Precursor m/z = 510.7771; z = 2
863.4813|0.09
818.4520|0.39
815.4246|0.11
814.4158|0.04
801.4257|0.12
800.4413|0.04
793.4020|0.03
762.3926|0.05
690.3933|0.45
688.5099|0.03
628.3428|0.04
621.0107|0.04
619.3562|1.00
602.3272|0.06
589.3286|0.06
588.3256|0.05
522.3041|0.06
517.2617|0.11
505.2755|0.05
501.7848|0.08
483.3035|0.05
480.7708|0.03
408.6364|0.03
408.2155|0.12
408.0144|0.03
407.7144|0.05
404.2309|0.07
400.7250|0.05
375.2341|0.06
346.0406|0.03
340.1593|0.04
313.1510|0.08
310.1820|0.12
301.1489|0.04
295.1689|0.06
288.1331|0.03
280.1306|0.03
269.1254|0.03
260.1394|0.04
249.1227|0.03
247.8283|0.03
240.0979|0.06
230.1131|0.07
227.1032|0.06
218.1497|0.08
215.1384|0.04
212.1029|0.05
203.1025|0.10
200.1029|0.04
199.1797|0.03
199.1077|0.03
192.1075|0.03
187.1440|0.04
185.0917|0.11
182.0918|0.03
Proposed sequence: TTQAPFSLR
Confidence in the match: almost certain
Lower-ranked matches: none
Mods: none
Elemental formula: C45H73N13O14
Calculated monoisotopic mass: 1019.5400 Da
Intensity explained: 61%
Backbone bonds with an ion: 5 of 8
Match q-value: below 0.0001
Protein's organism: Chlorobaculum tepidum
Fragment ions:
b2-H2O	185.09
int(QA)	200.10
b2	203.10
int(TQ-H2O)	212.10
int(TQ)	230.11
int(TQA)	301.15
y5++	310.18
b3-H2O	313.15
y3	375.23
y7-H2O++	400.73
y4-NH3	505.28
y4	522.30
y5-NH3	602.33
y5	619.36
y6	690.39
y7-H2O	800.44
y7-NH3	801.43
y7	818.45

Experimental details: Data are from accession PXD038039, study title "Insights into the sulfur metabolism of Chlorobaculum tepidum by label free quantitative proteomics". The sample comes from Chlorobaculum tepidum TLS. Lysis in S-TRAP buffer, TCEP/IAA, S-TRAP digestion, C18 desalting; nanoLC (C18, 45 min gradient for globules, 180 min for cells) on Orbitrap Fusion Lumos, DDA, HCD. Sample details: material: whole cell lysate; time: 40 hours post incubation. Digestion enzyme: trypsin. Fragmentation type: HCD.